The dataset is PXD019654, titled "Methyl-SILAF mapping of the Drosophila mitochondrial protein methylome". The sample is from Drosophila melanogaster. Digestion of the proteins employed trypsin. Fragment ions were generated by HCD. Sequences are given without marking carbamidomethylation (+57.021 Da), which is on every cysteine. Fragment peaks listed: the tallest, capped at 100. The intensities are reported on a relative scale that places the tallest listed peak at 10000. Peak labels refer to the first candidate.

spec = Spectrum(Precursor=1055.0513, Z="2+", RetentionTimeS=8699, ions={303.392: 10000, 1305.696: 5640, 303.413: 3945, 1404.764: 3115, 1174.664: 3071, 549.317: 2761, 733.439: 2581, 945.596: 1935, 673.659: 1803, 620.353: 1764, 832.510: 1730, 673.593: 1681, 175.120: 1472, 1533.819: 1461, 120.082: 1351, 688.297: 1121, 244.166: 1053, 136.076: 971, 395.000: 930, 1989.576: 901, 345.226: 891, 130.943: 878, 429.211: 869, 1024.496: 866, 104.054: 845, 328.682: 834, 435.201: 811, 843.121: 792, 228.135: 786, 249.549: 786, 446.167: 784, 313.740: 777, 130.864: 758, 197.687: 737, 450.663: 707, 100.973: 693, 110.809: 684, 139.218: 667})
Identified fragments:
175.120 → y1
345.226 → y3
549.317 → y5
620.353 → y6
733.439 → y7
832.510 → y8
945.596 → y9
1174.664 → y11
1305.696 → y12
1404.764 → y13
1533.819 → y14
446.167 → b5-NH3
688.297 → b7-NH3
228.135 → int. NL
104.054 → imm(M)
120.082 → imm(F)
Peptide matches:
* FSGGNLEVMNDLVLAGFLGR (0.99)
Matched intensity: 49%; Bonds covered: 11 of 19; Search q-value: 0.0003; Precursor neutral mass: 2108.088 Da